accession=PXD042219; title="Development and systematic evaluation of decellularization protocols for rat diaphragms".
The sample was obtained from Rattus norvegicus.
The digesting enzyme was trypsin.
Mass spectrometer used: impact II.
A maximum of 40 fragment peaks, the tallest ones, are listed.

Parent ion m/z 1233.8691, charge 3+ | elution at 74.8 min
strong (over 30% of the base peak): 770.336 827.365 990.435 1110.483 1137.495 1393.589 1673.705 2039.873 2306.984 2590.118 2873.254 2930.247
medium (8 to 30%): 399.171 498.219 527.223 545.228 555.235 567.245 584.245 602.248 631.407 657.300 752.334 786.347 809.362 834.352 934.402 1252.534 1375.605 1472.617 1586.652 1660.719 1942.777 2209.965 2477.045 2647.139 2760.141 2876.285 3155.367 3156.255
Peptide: GSQGSQGPAGP(ox)P(ox)GP(ox)P(ox)GPP(ox)GPP(ox)GVSGGGYDFGFEGDFYR
Conf.: moderate
Neutral mass: 3698.585 Da
Fragment matches: b6-H2O 527.22; b6 545.23; P(ox)P(ox)GP(ox)P(ox)G internal 567.25; b7-H2O 584.25; b7 602.25; y5 657.30; b9-H2O 752.33; b9 770.34; y6 786.35; b10-H2O 809.36; b10 827.37; y8 990.44; b13 1110.48; y9 1137.50; y10 1252.53; b16-H2O 1375.61; b16 1393.59; y12 1472.62; y14 1586.65; b19 1660.72; y15 1673.71; y19 2039.87; y21 2209.97; y22 2306.98; y24 2477.05; y25 2590.12; y26 2647.14; y27 2760.14; y28 2873.25; y29 2930.25; y32 3155.37